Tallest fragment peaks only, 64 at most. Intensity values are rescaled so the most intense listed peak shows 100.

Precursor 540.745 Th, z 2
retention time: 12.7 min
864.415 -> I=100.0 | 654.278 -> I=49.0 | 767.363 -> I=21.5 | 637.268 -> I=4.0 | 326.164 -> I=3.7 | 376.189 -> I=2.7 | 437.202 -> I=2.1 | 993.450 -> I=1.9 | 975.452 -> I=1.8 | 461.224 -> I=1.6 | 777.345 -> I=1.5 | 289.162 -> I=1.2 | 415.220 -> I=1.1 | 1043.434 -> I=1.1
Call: SEPIDYSGGR
Conf.: near certain
Close rivals: none found
Mods: none; Theoretical neutral mass: 1079.4884 Da; Explained intensity: 92%; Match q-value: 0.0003; Protein: Protein disulfide-isomerase (PDIGIT_LOCUS11602, A0A9W4UND8); Position in protein: 439-448; Taxon: Periconia digitata; Observed mass: 1079.475 Da; Residues the ladder does not order: D5-Y6, G8-R10
Assignments:
- y3, 289.162
- y4, 376.189
- y6, 654.278
- y7, 767.363
- y8, 864.415
- y9, 993.450
- y9-H2O, 975.452

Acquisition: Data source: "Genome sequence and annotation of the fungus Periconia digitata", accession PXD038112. Organism of origin: Periconia digitata. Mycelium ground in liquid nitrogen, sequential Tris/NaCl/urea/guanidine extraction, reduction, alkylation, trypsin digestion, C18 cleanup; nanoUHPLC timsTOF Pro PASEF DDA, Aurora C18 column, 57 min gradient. Experimental condition: strain: Y3 (CNCM I-4278); material: mycelium. Digestion protease: trypsin. Data were collected on timsTOF Pro.